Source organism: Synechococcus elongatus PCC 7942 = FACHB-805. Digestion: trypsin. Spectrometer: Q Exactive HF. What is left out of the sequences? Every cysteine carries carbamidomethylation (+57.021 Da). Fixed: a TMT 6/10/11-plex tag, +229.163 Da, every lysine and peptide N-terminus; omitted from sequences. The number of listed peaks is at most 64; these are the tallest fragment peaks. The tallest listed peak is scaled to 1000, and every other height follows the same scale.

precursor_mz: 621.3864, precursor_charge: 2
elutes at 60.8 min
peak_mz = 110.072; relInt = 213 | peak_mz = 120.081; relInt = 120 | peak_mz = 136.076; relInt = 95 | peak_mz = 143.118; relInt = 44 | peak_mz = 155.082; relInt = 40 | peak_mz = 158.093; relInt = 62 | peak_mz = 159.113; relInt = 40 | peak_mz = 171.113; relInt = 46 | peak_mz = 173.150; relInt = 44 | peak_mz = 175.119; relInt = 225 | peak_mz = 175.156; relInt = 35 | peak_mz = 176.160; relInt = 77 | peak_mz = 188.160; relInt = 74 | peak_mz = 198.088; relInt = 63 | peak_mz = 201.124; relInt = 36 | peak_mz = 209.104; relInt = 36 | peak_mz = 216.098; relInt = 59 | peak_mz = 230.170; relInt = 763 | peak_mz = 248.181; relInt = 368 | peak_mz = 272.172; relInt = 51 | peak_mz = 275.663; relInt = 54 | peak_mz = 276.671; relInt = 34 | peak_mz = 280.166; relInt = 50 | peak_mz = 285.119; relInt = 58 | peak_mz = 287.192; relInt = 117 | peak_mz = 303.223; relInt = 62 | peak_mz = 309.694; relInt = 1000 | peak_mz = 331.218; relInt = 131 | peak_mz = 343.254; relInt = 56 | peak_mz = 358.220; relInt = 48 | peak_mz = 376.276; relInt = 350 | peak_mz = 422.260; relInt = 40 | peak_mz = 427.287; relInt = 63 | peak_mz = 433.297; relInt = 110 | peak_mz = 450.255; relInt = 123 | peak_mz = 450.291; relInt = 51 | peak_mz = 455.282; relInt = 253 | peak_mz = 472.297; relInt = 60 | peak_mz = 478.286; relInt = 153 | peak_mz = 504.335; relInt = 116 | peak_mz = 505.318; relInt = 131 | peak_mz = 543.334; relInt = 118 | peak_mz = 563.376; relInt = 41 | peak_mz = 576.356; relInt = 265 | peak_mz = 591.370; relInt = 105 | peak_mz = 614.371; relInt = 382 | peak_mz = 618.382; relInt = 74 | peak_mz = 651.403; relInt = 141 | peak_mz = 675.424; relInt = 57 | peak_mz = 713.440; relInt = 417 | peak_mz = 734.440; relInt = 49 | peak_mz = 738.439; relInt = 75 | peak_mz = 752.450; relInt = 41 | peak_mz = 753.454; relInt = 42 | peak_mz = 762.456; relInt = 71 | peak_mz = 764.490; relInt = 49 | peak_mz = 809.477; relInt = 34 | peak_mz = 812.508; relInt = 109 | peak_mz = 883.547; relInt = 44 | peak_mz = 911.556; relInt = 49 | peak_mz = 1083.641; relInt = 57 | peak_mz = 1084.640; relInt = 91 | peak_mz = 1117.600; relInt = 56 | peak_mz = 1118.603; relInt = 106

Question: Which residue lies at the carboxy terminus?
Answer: Lysine, K.

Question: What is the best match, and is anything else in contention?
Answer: TFIFAGK
Assignment confidence: 0.99
Close rivals: none found

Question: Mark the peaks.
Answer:
376.276: y1
433.297: y2
504.335: y3
651.403: y4
764.490: y5
911.556: y6
331.218: b1
478.286: b2
591.370: b3
738.439: b4
809.477: b5
303.223: a1
450.291: a2
563.376: a3
120.081: imm F
230.170: cleaved tag

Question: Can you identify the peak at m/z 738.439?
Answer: Assignment for m/z 738.439: b4, i.e. the first 4 residues (TFIF), charge 1+.

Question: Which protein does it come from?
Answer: Alpha-1,4 glucan phosphorylase (Synpcc7942_0244, Q31RP3), residues 608 to 614 (shared; other genes: 1).